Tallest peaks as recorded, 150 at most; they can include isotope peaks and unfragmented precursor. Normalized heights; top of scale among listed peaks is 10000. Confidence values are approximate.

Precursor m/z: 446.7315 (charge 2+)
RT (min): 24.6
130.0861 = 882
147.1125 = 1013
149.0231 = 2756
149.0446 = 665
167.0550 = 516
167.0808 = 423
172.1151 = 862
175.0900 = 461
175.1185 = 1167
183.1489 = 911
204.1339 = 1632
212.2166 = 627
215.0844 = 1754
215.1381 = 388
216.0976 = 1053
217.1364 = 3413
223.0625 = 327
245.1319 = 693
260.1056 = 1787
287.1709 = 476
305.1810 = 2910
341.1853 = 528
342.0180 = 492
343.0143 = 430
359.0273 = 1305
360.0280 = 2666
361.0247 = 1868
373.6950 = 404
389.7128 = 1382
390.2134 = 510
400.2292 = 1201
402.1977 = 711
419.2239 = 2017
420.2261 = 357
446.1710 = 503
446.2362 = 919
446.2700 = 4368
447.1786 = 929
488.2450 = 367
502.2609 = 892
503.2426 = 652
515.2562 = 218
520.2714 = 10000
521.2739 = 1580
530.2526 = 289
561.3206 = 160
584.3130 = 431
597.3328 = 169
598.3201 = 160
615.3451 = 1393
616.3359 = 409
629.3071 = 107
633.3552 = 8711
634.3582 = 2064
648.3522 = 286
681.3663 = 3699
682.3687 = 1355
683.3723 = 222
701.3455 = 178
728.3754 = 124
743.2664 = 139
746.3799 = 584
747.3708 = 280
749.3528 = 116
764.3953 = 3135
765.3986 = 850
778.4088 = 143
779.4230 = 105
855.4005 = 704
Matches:
1. GAMLTNTGK 99%
Error: +0.1 ppm | Backbone bonds with an ion: 7 of 8
Peak identities: y5 = 520.27, y6 = 633.36, int ML-CO = 217.14, y7 = 764.40, y3 = 305.18, y6 isotope = 634.36, y4 = 419.22, b3 = 260.11, y2 = 204.13, y5 isotope = 521.27, y6-H2O = 615.35, int TN = 216.10, y1 = 147.11, y5-H2O = 502.26, y1-NH3 = 130.09, y7 isotope = 765.40, y4-NH3 = 402.20, int ML = 245.13, y5-NH3 = 503.24, y7-H2O = 746.38, y3-H2O = 287.17, y7-H2O^2 = 373.70, int LT = 215.14, y4 isotope = 420.23, y7-NH3 = 747.37

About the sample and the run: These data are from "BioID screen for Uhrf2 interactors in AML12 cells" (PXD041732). Sample source (organism): Mus musculus. Recorded for this sample: strain: AML12; material: hepatocyte cell line cells; genotype: doxycycline-inducible Uhrf2-BioID; treatment: doxycycline + MG-132; dose: doxycycline 10 ug/ml, MG-132 5 uM; medium: DMEM, 10% FBS, 1% penicillin/streptomycin, 50 uM biotin; extract: streptavidin pull-down of biotinylated proteins. Digestion protease: trypsin. Source instrument: Q Exactive HF.